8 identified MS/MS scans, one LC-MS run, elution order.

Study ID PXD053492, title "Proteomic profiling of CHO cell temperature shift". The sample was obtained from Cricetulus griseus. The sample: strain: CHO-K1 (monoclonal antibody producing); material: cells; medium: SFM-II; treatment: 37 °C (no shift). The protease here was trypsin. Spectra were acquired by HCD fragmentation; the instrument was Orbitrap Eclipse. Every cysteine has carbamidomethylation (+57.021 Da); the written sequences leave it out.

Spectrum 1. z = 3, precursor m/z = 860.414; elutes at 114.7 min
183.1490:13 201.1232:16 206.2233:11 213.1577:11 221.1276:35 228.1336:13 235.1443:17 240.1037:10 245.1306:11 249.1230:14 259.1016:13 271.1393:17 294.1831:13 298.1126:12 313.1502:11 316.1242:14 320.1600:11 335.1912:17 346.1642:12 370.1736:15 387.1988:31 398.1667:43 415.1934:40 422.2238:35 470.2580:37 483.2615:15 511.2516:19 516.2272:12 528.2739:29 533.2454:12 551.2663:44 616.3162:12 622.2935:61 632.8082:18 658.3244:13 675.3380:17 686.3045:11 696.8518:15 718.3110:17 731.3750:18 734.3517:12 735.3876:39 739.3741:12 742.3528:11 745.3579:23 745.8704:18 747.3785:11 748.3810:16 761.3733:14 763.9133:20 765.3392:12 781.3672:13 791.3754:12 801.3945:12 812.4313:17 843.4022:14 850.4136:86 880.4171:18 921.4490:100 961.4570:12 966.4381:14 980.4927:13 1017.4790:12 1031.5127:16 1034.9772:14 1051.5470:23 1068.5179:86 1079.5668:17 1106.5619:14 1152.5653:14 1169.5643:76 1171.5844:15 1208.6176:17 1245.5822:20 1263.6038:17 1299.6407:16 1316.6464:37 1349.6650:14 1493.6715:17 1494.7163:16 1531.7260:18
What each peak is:
y3 335.1912
y4 422.2238
y5 551.2663
y7 735.3876
y8 850.4136
y9 921.4490
y10 1068.5179
y11 1169.5643
y12 1316.6464
y14 1531.7260
b3 259.1016
b4 316.1242
b5 415.1934
b6 528.2739
b7 675.3380
b13 1263.6038
y19-H2O^2+ 1017.4790
y22-NH3^2+ 1152.5653
b4-H2O 298.1126
b5-NH3 398.1667
b6-NH3 511.2516
b7-NH3 658.3244
b9-NH3 843.4022
b13-H2O 1245.5822
a5 387.1988
internal VI 213.1577
internal TF-CO 221.1276
internal TF 249.1230
internal TFA 320.1600
Best match: NGSGVIFGQTSNTFTFADLAESTSK
Posterior probability: 99%

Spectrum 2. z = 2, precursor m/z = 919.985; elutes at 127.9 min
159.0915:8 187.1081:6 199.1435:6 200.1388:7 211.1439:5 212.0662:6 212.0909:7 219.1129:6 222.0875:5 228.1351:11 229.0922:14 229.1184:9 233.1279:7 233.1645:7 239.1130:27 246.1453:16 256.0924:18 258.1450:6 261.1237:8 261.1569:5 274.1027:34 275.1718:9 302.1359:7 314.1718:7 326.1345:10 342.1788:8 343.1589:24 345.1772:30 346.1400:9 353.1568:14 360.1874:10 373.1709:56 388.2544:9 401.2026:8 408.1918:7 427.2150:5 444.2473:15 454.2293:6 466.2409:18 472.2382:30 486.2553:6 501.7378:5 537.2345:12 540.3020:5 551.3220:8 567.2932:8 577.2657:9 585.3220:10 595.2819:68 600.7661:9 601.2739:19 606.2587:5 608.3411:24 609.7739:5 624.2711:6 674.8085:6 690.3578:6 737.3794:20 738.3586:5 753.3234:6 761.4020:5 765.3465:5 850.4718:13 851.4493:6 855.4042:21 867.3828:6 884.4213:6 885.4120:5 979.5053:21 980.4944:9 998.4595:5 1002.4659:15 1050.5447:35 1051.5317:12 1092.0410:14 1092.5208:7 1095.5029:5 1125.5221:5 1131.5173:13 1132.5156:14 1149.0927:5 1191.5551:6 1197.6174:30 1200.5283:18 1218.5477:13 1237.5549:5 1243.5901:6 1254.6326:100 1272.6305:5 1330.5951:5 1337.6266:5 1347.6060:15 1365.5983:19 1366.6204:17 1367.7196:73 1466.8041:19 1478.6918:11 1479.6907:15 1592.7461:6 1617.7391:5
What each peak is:
y2 275.1718
y3 388.2544
y4 551.3220
y5 608.3411
y6 737.3794
y7 850.4718
y8 979.5053
y9 1050.5447
y10 1197.6174
y11 1254.6326
y12 1367.7196
y13 1466.8041
b3 274.1027
b4 373.1709
b5 472.2382
b6 585.3220
y2-NH3 258.1450
b3-H2O 256.0924
b5-H2O 454.2293
a4 345.1772
a5 444.2473
internal SDV 302.1359
internal DVV 314.1718
internal SDVV 401.2026
Best match: ASDVVLGFAELEGYLQK
Posterior probability: 90%

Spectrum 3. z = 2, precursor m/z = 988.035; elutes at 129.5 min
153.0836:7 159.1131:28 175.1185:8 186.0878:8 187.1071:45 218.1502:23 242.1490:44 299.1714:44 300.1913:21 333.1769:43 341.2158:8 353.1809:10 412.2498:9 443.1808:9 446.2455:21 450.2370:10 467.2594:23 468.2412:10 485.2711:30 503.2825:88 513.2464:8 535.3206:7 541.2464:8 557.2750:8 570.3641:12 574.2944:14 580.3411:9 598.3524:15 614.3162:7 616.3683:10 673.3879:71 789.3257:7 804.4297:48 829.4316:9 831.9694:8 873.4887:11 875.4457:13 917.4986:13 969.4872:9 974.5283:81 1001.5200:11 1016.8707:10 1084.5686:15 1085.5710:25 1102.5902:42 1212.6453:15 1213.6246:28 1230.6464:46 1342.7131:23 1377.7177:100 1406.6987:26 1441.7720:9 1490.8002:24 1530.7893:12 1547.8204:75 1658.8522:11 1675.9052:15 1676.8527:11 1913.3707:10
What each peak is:
y2 218.1502
y3 333.1769
y5 503.2825
y6 616.3683
y7 673.3879
y8 804.4297
y10 974.5283
y11 1102.5902
y12 1230.6464
y13 1377.7177
y14 1490.8002
y15 1547.8204
b2 187.1071
b3 300.1913
b5 485.2711
b6 598.3524
b8 873.4887
y11-H2O 1084.5686
y11-NH3 1085.5710
y12-H2O 1212.6453
y12-NH3 1213.6246
y15-NH3 1530.7893
y16-NH3 1658.8522
y16-H2O^2+ 829.4316
b5-H2O 467.2594
b5-NH3 468.2412
b6-H2O 580.3411
a2 159.1131
a6 570.3641
internal QG 186.0878
internal IQ 242.1490
internal IQG 299.1714
internal VIQ 341.2158
Best match: SVIQGLFQQGLMGIGIDAK
Posterior probability: 99%

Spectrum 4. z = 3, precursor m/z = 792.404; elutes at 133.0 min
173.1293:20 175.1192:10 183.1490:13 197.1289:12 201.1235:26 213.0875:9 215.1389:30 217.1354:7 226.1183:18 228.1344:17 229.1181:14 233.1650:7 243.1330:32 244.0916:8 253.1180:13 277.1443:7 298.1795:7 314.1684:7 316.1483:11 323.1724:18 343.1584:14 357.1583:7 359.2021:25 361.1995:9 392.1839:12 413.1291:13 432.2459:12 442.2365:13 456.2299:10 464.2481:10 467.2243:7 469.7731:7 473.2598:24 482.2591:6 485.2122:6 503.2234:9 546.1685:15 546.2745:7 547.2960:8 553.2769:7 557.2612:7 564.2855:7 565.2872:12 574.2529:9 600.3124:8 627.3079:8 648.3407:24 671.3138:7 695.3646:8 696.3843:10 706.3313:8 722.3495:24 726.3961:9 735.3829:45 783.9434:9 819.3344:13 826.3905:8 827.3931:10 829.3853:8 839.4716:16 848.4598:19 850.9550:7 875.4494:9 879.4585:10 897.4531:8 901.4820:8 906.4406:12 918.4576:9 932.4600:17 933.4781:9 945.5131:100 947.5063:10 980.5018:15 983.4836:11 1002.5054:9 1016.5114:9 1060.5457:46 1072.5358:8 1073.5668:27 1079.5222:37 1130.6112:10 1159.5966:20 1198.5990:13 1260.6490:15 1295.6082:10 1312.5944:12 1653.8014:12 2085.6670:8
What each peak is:
y1 175.1192
y2 361.1995
y4 547.2960
y5 648.3407
y6 735.3829
y7 848.4598
y8 945.5131
y8^2+ 473.2598
y9 1060.5457
y10 1159.5966
y11 1260.6490
b2 243.1330
b9 1002.5054
y8-H2O^2+ 464.2481
b5-H2O 482.2591
b7-H2O 696.3843
b11-H2O 1198.5990
a2 215.1389
internal TVD 316.1483
internal LTQC 503.2234
Best match: ELLGSLTQCLTVDPLSTSVWR
Posterior probability: 90%

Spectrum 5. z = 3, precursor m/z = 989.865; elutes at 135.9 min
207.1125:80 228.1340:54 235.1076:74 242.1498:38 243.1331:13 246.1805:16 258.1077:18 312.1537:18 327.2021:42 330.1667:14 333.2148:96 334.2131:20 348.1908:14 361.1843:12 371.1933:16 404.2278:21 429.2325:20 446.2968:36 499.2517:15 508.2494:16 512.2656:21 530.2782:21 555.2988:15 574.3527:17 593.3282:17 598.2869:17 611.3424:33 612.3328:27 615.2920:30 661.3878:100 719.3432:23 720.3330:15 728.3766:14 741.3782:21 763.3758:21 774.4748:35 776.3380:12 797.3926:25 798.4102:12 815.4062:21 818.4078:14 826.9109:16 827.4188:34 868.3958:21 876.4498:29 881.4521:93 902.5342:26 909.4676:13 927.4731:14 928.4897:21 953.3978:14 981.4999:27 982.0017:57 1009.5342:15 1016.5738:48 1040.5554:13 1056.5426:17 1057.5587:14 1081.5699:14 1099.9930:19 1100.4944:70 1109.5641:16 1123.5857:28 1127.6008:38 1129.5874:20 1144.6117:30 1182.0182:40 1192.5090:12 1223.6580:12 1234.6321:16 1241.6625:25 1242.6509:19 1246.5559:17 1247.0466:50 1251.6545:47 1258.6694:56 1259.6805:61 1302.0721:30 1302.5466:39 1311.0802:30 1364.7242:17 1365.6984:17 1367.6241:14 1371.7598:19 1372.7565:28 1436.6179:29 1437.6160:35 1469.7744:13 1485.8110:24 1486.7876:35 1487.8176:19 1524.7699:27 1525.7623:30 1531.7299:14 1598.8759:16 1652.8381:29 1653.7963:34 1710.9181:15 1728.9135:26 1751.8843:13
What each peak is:
y2 246.1805
y3 333.2148
y4 446.2968
y5 574.3527
y6 661.3878
y7 774.4748
y8 902.5342
y9 1016.5738
y10 1144.6117
y11 1258.6694
y12 1371.7598
y13 1485.8110
y14 1598.8759
b4 429.2325
b5 530.2782
b8 815.4062
b9 928.4897
b10 1056.5426
b11 1127.6008
y11-NH3 1241.6625
y15-NH3 1710.9181
b5-H2O 512.2656
b6-H2O 611.3424
b8-H2O 797.3926
b11-H2O 1109.5641
b12-NH3 1223.6580
internal LDT-H2O 312.1537
internal LDT 330.1667
internal ELQ 371.1933
y11 isotope 1259.6805
y12 isotope 1372.7565
Best match: SILDTVGELQAIELNLNQNQISQISVK
Posterior probability: 99%

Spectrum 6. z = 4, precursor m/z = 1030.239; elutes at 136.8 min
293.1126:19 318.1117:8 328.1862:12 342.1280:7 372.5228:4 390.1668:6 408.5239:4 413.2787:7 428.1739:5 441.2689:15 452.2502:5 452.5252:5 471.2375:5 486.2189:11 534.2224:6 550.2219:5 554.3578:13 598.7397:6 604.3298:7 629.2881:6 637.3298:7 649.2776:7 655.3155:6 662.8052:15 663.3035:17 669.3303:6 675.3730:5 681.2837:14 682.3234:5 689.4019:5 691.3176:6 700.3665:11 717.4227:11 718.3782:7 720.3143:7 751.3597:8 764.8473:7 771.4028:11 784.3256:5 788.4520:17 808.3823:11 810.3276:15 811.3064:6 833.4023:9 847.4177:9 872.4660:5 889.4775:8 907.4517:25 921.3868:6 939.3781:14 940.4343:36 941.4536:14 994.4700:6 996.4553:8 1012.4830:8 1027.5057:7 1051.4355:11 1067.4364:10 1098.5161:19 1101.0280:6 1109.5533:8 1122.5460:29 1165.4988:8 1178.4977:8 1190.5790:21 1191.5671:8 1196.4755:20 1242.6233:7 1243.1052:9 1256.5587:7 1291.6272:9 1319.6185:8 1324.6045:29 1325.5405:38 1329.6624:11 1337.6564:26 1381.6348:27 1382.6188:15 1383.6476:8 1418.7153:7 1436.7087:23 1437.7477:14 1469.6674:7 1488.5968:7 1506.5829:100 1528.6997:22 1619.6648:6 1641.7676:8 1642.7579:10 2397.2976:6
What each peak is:
y4 452.2502
y8 940.4343
y10 1098.5161
y12 1324.6045
y12^2+ 662.8052
y13 1381.6348
y13^2+ 691.3176
y14 1528.6997
y14^2+ 764.8473
y15 1641.7676
b4 486.2189
b7 751.3597
b8 808.3823
b9 907.4517
b10 994.4700
b12 1122.5460
y13-H2O^2+ 682.3234
b6-NH3 663.3035
internal EDP 342.1280
internal PSEN 428.1739
internal VWNA 471.2375
internal PEGTPF 629.2881
y15 isotope 1642.7579
Best match: LQEDPPAGVSGAPSENNIMVWNAVIFGPEGTPFEDGTFK
Posterior probability: 90%

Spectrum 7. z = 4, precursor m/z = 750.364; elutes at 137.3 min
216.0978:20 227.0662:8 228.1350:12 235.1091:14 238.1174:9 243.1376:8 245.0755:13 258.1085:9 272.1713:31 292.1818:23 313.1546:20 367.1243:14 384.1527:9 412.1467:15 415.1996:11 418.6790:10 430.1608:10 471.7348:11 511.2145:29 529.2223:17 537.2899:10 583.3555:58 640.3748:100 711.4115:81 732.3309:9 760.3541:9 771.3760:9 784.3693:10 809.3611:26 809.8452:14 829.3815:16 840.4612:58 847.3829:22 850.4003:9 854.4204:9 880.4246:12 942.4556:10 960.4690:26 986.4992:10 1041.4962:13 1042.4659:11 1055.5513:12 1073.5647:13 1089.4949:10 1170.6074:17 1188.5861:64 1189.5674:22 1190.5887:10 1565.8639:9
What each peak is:
y2 272.1713
y5 583.3555
y5^2+ 292.1818
y6 640.3748
y7 711.4115
y8 840.4612
y10 1055.5513
b2 245.0755
b4 430.1608
b5 529.2223
b15^2+ 809.3611
b2-H2O 227.0662
b4-H2O 412.1467
b5-H2O 511.2145
internal SQ 216.0978
internal LN 228.1350
internal QE 258.1085
Best match: EDANVFASAMMHALEVLNSQEAGPTLPR
Posterior probability: 90%

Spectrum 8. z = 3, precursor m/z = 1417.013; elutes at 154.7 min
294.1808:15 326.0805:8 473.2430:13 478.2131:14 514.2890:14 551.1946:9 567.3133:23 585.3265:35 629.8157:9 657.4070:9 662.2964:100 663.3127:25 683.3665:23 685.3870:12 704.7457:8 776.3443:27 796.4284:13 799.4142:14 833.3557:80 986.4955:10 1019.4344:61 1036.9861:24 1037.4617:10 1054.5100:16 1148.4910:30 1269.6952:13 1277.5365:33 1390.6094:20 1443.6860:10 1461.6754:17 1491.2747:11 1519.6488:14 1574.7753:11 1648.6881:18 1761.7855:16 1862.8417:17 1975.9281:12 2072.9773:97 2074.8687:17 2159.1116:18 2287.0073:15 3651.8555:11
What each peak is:
y4 478.2131
y6 662.2964
y7 776.3443
y8 833.3557
y9 1019.4344
y10 1148.4910
y11 1277.5365
y12 1390.6094
y13 1519.6488
y14 1648.6881
y15 1761.7855
y16 1862.8417
y17 1975.9281
y18 2072.9773
y18^2+ 1036.9861
b5 514.2890
b6 585.3265
b12 1269.6952
b6-H2O 567.3133
b20-H2O 2159.1116
internal PFLD 473.2430
internal PLTLEE 683.3665
Best match: AVTLEAPFLDVLNTMMDTTLPLTLEELEEWGNPSSDEK
Posterior probability: 90%